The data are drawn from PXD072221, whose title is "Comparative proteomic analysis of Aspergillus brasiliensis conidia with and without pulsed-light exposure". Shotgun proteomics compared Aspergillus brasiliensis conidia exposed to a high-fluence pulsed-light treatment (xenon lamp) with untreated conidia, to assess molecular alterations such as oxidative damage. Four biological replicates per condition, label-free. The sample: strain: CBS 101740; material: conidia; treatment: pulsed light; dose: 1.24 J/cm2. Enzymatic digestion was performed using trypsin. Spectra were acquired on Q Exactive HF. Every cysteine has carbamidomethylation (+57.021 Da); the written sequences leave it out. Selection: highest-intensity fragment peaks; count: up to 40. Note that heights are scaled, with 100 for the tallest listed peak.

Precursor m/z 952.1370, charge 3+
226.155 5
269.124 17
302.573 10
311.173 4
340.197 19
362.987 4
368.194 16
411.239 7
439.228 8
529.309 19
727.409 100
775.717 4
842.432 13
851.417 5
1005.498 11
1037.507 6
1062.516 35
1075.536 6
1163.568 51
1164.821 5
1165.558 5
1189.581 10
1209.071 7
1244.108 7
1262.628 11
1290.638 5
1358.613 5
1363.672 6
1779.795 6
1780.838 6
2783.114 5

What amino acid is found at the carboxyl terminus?
Arginine (R)

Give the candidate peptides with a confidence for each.
GGPGVAADLSHINTNSTVTGYDPTPSGLR
Conf.: confident
Other possibilities: nothing close

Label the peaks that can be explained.
529.309 [y5+]; 727.409 [y7+]; 842.432 [y8+]; 1005.498 [y9+]; 1062.516 [y10+]; 1163.568 [y11+]; 1262.628 [y12+]; 1363.672 [y13+]; 1244.108 [y24++]; 269.124 [b4+]; 368.194 [b5+]; 439.228 [b6+]; 1075.536 [b12+]; 1189.581 [b13+]; 1290.638 [b14+]; 340.197 [a5+]

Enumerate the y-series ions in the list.
y5, y7, y8, y9, y10, y11, y12, y13 and y24.

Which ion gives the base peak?
What appears at m/z 727.409 is y7+, namely the last 7 residues (PTPSGLR), charge 1+.